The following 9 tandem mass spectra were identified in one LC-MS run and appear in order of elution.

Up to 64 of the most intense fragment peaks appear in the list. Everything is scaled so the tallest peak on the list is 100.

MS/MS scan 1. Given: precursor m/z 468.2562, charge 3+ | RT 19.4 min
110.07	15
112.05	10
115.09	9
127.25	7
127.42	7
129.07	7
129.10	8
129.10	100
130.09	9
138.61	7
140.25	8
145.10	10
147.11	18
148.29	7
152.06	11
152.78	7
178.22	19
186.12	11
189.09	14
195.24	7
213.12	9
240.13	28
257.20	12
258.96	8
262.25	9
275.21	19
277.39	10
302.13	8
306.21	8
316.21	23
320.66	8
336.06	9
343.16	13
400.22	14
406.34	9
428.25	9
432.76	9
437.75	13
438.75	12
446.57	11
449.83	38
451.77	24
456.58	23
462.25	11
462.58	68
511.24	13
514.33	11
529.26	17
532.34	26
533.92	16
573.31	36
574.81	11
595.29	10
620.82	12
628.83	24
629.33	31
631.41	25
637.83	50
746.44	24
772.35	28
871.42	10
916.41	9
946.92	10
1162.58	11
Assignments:
129.10	y1-H2O
130.09	y1-NH3
147.11	y1
240.13	b2-H2O
257.20	y2-H2O
275.21	y2
316.21	y5²⁺
343.16	int QDV
400.22	b4
437.75	y7²⁺
462.25	precursor-H2O³⁺
462.58	precursor-NH3³⁺
514.33	y4-H2O
529.26	b5
532.34	y4
573.31	y10²⁺
628.83	b11²⁺
629.33	y11-NH3²⁺
631.41	y5
637.83	y11²⁺
746.44	y6
772.35	b7
871.42	b8
Interpretation: KEAAEQDVEKKK
How sure: 99%
Theoretical neutral mass: 1401.7464 Da; Organism: Homo sapiens; Stretches of unproven order: E9-K10

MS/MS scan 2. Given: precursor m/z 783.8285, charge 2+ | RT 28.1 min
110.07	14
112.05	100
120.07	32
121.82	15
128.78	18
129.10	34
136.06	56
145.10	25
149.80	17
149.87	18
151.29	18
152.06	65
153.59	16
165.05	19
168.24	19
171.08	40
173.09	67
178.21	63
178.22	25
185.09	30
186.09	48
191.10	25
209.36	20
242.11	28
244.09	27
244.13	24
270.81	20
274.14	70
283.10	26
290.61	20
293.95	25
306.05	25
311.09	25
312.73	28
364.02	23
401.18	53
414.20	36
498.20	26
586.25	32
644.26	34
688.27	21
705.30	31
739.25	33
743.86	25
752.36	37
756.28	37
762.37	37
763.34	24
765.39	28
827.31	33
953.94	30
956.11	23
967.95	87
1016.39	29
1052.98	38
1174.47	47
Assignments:
120.07	y1
173.09	y2-H2O
186.09	b2
191.10	y2
244.09	int AGD
274.14	y3-H2O
283.10	b3-NH3
401.18	b4
498.20	b5-NH3
644.26	b6
705.30	y8-H2O
756.28	b7-NH3
827.31	b8-NH3
1016.39	b10
1174.47	b12
Interpretation: ANNTNEEAGDGTTTAT
How sure: 90%
Theoretical neutral mass: 1565.6441 Da; Organism: Homo sapiens; Stretches of unproven order: A1-N2, N3-T4, N5-E6, E7-D10, G11-T12

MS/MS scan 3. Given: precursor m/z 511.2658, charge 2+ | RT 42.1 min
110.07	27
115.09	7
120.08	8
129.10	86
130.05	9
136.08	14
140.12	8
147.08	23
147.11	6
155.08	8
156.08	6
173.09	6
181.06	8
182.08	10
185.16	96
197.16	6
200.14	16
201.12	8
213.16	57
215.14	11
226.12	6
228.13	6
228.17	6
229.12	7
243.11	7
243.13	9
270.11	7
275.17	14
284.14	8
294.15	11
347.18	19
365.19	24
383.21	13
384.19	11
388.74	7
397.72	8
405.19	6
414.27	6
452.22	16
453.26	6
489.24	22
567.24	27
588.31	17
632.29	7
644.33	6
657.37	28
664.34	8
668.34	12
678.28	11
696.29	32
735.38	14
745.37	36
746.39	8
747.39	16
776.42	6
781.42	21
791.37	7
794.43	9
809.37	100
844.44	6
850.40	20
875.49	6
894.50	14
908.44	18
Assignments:
185.16	a2
213.16	b2
294.15	y2
405.19	y7²⁺
452.22	y4
567.24	y5
632.29	y6-CH4SO
678.28	y6-H2O
696.29	y6
745.37	y7-CH4SO
791.37	y7-H2O
809.37	y7
844.44	y8-CH4SO
908.44	y8
Interpretation: IVLEDGTKM(ox)
How sure: 99%
Theoretical neutral mass: 1020.5161 Da; Organism: Homo sapiens; Stretches of unproven order: G6-T7, K8-M9
Apparently also in the isolation window: KLIGQVHEV, 2+, precursor 511.80. Ions: y3 384.19, y6 668.34, y7 781.42, y8 894.50

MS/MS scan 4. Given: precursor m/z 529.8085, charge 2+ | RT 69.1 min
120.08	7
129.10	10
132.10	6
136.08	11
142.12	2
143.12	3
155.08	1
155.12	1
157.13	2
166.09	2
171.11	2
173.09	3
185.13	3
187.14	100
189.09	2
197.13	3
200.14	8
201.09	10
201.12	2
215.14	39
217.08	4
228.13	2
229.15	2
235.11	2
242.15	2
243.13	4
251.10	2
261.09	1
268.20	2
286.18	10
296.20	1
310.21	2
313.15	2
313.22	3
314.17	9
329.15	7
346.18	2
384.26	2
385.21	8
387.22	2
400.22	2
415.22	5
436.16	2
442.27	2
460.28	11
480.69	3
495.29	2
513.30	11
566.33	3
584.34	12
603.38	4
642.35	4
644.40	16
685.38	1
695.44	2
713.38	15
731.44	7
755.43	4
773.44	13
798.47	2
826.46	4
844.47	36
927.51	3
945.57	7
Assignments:
132.10	y1
157.13	int LA-CO
173.09	int AE-CO
185.13	int LA
187.14	a2
197.13	b2-H2O
200.14	int AK
201.09	int AE
215.14	b2
243.13	y2-H2O
286.18	b3
313.22	int IAK
314.17	y3-H2O
384.26	int IAKA
385.21	int AEIA
387.22	y7²⁺
400.22	int AKAE
415.22	b4
442.27	y4-H2O
460.28	y4
513.30	y5-H2O
644.40	y6
755.43	y7-H2O
773.44	y7
798.47	b8
826.46	y8-H2O
844.47	y8
Interpretation: TLAEIAKAEL
How sure: 99%
Theoretical neutral mass: 1057.6019 Da; Organism: Homo sapiens; Stretches of unproven order: T1-L2, I5-A6, K7-A8

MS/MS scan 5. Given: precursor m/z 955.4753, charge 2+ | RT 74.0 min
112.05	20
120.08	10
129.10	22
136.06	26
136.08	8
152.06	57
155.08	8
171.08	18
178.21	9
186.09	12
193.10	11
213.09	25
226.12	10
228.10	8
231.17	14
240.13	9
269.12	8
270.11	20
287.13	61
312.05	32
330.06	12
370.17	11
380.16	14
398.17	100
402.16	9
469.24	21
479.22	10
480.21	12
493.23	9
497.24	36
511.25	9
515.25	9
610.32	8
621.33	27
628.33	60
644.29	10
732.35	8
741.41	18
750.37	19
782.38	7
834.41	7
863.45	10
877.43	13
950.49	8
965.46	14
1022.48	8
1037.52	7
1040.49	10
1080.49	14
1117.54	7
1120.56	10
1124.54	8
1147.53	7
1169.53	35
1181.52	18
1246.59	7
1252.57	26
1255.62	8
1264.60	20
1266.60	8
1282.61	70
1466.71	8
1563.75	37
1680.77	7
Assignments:
136.08	imm. Y
228.10	b3-H2O
231.17	y2
270.11	int PDG
398.17	int PDGQ
402.16	b5-H2O
493.23	int SYEL
497.24	int PDGQV
515.25	b6-H2O
610.32	y6-H2O
628.33	y6
644.29	b7-H2O
741.41	y7
877.43	b9
1022.48	b10-H2O
1040.49	b10
1120.56	y10
1169.53	b11
1264.60	b12-H2O
1282.61	b12
Interpretation: ASSSSLEKSYELPDGQVI
How sure: 90%
Theoretical neutral mass: 1908.9317 Da; Stretches of unproven order: A1-K8, P13-Q16, V17-I18

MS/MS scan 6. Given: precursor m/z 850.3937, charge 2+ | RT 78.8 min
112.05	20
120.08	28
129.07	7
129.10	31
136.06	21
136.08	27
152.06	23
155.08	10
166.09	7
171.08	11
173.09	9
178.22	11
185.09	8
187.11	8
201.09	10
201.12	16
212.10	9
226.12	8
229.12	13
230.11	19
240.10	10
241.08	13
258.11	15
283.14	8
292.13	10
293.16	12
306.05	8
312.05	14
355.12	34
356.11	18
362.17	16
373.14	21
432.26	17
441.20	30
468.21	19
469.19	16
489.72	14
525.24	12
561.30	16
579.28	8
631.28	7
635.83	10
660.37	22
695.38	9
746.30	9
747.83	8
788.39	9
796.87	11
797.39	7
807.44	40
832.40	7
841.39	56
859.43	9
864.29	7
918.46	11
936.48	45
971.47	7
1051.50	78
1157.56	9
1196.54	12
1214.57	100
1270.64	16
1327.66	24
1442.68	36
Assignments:
120.08	imm. F
136.08	imm. Y
187.11	int SV
201.12	int DI-CO
229.12	int DI
230.11	a2
240.10	b2-H2O
241.08	b2-NH3
258.11	b2
355.12	b3-H2O
356.11	b3-NH3
373.14	b3
432.26	y4
468.21	b4-H2O
469.19	b4-NH3
561.30	y5
631.28	b5-H2O
660.37	y6
746.30	b6-H2O
796.87	b13-H2O²⁺
807.44	y7
841.39	precursor-H2O²⁺
918.46	y8-H2O
936.48	y8
1051.50	y9
1214.57	y10
1327.66	y11
1442.68	y12
Interpretation: QEDIYDEFVERSVA
How sure: 99%
Theoretical neutral mass: 1698.7737 Da; Organism: Homo sapiens; Stretches of unproven order: Q1-E2, R11-A14

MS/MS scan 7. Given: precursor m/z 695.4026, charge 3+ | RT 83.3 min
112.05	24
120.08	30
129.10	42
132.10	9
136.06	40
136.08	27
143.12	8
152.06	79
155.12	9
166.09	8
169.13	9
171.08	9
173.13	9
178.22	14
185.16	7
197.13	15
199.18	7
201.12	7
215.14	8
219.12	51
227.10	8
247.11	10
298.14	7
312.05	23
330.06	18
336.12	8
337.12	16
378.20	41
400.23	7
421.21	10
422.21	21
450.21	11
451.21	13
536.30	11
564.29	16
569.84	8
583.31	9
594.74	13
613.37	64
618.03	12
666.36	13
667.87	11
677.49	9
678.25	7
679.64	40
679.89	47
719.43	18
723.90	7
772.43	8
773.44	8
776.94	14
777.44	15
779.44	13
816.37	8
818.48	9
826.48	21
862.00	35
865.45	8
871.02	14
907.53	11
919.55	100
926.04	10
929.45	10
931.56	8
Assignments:
132.10	y1
136.08	imm. Y
219.12	a2
247.11	b2
613.37	y17³⁺
666.36	y6
779.44	y7
871.02	y16²⁺
907.53	y8
919.55	y17²⁺
Interpretation: M(ox)VPPVQVSPLIKLGRYSAL
How sure: 90%
Theoretical neutral mass: 2083.1864 Da; Organism: Homo sapiens; Stretches of unproven order: M1-V2, P4-I11, G14-A18

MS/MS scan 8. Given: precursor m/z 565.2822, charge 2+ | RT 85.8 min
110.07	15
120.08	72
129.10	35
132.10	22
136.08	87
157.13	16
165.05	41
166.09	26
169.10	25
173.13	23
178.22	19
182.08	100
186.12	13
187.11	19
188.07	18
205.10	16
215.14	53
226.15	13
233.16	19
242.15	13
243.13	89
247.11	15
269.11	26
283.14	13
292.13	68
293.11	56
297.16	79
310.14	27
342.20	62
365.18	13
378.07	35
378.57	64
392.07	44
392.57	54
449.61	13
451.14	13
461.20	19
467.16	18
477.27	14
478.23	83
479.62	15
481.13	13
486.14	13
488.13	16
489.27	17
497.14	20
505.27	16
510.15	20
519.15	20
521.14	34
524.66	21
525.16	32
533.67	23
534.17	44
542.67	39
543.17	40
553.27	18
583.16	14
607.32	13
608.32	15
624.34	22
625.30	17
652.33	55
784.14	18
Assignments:
120.08	imm. F
136.08	imm. Y
182.08	y1
215.14	a2
243.13	b2
292.13	y2-H2O
293.11	y2-NH3
297.16	int PAQ
310.14	y2
342.20	b3
461.20	y4-NH3
477.27	a4
478.23	y4
505.27	b4
624.34	a5
625.30	y5
652.33	b5
Interpretation: LEVYFPAQY
How sure: 99%
Theoretical neutral mass: 1128.5492 Da; Organism: Homo sapiens; Stretches of unproven order: L1-E2, P6-A7

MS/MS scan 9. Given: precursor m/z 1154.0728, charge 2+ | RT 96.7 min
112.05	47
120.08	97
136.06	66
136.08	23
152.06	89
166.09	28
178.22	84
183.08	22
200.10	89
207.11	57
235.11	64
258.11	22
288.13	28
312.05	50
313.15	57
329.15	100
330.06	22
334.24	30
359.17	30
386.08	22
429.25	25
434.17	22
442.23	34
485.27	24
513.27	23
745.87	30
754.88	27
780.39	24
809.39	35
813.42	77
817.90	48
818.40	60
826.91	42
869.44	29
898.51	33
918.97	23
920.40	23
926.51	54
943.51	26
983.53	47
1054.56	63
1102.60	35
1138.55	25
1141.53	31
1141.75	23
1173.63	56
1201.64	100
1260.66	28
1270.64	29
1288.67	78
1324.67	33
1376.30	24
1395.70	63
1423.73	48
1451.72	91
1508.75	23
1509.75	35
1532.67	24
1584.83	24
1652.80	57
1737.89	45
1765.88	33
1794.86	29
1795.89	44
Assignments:
120.08	imm. F
136.08	imm. Y
166.09	y1
183.08	b2-NH3
200.10	b2
207.11	int FS-CO
235.11	int FS
258.11	int QE
313.15	y2
329.15	b3
442.23	b4
485.27	a5
513.27	b5
745.87	b15-H2O²⁺
754.88	b15²⁺
813.42	b8
817.90	b17-H2O²⁺
818.40	b17-NH3²⁺
826.91	b17²⁺
869.44	y17²⁺
898.51	a9
918.97	b19²⁺
926.51	b9
983.53	b10
1054.56	b11
1173.63	a12
1201.64	b12
1270.64	b13-H2O
1288.67	b13
1423.73	a14
1451.72	b14
1508.75	b15
1509.75	b15 iso1
1652.80	b17
1737.89	y17
1765.88	b18
1794.86	y18
Interpretation: AQELAGSRIGAFSYGSGLAASFF
How sure: 99%
Theoretical neutral mass: 2306.1331 Da; Organism: Homo sapiens; Stretches of unproven order: A1-Q2, S7-R8, S16-G17, A20-S21

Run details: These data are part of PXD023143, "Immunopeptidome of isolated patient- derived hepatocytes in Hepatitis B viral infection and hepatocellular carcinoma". The biological material was derived from Homo sapiens. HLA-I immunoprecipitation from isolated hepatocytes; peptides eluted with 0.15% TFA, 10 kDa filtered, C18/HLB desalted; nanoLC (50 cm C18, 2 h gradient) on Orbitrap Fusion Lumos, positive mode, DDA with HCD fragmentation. Sample conditions: extract: HLA-I bound peptides (immunoprecipitation). The experiment did not involve protease digestion of the sample. Mass spectrometer: Orbitrap Fusion Lumos. Fragmentation method: HCD.